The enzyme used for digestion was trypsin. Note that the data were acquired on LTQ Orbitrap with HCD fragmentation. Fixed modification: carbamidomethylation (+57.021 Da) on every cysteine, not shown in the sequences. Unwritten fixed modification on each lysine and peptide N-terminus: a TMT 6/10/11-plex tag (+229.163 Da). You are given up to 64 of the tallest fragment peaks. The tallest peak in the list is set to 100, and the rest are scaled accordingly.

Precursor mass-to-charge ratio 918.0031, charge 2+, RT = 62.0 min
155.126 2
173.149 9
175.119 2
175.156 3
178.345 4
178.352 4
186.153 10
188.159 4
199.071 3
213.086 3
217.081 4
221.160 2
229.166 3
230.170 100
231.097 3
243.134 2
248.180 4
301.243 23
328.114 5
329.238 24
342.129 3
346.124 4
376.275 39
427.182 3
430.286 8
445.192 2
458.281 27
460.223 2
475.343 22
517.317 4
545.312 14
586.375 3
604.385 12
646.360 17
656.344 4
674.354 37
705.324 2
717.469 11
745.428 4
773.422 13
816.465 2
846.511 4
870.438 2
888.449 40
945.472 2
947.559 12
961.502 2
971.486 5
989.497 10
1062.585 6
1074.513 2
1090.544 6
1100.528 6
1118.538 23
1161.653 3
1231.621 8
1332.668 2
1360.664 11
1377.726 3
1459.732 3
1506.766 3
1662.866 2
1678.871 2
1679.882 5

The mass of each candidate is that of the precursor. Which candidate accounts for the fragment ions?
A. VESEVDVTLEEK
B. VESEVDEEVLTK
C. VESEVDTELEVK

C, namely VESEVDTELEVK.

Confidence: almost certain, 99%
Marked peaks:
ion	m/z
internal-ES-H2O	199.071
internal-TE-H2O	213.086
internal-ES	217.081
whole tag	230.170
internal-TE	231.097
internal-EL	243.134
a1	301.243
internal-ESE-H2O	328.114
b1	329.238
internal-ESE	346.124
y1	376.275
a2	430.286
internal-ESEV	445.192
b2	458.281
y2	475.343
a3	517.317
b3	545.312
y3-H2O	586.375
y3	604.385
a4	646.360
b4-H2O	656.344
b4	674.354
y4	717.469
a5	745.428
b5	773.422
y5	846.511
b6-H2O	870.438
b6	888.449
y6	947.559
a7	961.502
b7-H2O	971.486
b7	989.497
y7	1062.585
a8	1090.544
b8-H2O	1100.528
b8	1118.538
y8	1161.653
b9	1231.621
a10	1332.668
b10	1360.664
y10	1377.726
b11	1459.732
y11	1506.766